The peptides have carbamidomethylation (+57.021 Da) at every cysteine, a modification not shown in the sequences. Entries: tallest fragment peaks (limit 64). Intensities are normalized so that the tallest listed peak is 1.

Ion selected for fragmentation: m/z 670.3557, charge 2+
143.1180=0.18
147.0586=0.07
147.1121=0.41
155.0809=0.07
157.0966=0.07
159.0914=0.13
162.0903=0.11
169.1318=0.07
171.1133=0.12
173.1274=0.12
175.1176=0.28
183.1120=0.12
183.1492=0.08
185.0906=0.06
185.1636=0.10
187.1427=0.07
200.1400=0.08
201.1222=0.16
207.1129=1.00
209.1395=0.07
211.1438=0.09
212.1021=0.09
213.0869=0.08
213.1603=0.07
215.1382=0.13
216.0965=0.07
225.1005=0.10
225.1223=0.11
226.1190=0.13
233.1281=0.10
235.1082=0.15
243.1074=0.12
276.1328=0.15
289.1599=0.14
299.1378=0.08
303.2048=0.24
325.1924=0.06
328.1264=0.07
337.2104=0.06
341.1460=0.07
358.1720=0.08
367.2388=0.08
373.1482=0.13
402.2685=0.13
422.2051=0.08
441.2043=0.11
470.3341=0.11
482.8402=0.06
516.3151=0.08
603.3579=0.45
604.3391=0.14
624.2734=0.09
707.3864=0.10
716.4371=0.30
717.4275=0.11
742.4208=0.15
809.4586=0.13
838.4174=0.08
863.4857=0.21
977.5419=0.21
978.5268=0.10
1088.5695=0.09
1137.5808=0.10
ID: SFQNFISNVGVK
Match probability: 99%
Close rivals: -
Mods: none
Elemental formula: C61H94N16O18
Theoretical neutral mass: 1338.6932 Da
Error: +2.7 ppm
Share of listed intensity explained: 40%
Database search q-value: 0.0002
Source protein: Disintegrin and metalloproteinase domain-containing protein 32 (ADAM32, Q8TC27)
Location: 366-377
Protein's organism: Homo sapiens
Observed mass: 1338.697 Da
Labelled peaks: {"y1+": 147.11, "a2+": 207.11, "b2+": 235.11, "y3+": 303.20, "SNVG internal": 358.17, "y4+": 402.27, "y5+": 516.32, "y6+": 603.36, "b5+": 624.27, "y7+": 716.44, "y8+": 863.49, "y9+": 977.54, "y10-NH3+": 1088.57}

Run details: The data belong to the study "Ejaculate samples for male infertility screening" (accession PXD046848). Taxon: Homo sapiens. Sample conditions: material: seminal plasma; clinical group: healthy normozoospermic fertile. The protease here was trypsin. The experiment used Q Exactive HF as its mass spectrometer.